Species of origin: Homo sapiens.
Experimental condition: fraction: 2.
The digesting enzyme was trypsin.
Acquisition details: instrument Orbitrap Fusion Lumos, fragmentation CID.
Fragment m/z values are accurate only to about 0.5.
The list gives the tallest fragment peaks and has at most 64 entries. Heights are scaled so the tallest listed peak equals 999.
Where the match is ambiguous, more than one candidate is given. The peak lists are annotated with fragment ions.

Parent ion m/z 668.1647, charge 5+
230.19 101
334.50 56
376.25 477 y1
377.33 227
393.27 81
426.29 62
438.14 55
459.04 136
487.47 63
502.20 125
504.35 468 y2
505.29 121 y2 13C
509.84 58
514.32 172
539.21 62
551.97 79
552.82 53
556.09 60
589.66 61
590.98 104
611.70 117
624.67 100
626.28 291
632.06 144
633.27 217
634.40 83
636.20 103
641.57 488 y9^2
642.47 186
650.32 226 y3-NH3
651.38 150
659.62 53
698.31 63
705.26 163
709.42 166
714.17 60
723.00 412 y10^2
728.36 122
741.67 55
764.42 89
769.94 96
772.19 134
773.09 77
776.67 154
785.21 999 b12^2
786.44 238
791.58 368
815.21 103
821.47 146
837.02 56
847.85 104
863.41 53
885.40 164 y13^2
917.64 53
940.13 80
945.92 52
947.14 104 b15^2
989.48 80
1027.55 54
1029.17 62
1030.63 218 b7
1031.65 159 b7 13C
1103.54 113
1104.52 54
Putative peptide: [+229.1629]-TVLELMNPEAQLPQVYPFAADLYQK[+229.1629]
Probability correct: 90%
Molecular formula: C149[13C]8H244N32[15N]2O43S; Bonds covered: 6 of 24; Protein match: Ras GTPase-activating-like protein IQGAP1 (IQGAP1, P46940); Location: 407-431; Species: Homo sapiens